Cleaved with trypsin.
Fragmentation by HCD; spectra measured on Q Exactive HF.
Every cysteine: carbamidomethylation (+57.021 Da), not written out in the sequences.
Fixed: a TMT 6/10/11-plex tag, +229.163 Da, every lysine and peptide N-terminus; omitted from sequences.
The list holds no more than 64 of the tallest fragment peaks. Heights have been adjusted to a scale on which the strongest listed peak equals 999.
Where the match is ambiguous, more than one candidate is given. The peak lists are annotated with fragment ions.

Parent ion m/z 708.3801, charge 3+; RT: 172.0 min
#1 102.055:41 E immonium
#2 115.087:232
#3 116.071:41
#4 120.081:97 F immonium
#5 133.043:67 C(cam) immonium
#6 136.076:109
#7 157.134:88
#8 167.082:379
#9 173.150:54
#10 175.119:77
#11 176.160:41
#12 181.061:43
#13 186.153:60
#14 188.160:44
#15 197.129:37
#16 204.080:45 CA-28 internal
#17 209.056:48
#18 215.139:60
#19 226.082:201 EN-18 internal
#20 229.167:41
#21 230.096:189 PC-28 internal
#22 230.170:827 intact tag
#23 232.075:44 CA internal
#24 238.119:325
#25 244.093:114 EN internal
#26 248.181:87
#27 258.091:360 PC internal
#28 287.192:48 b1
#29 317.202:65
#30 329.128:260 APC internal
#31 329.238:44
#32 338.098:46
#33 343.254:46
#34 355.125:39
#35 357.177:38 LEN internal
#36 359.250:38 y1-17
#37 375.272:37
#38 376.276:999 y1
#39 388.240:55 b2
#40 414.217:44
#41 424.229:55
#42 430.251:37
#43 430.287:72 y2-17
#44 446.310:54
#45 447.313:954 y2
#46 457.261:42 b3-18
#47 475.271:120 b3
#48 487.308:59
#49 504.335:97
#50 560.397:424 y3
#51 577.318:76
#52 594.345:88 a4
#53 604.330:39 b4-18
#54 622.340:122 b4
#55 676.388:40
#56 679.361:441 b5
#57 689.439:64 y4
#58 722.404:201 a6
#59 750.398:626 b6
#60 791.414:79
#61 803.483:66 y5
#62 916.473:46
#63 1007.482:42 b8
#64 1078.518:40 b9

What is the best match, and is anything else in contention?
GTSFGAPCALENELAK (99%)

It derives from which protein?
glutamate-1-semialdehyde 2,1-aminomutase (EHUX00137_LOCUS42433, A0A7S3X2I9), residues 130 to 145; number of other genes with the same peptide: 2.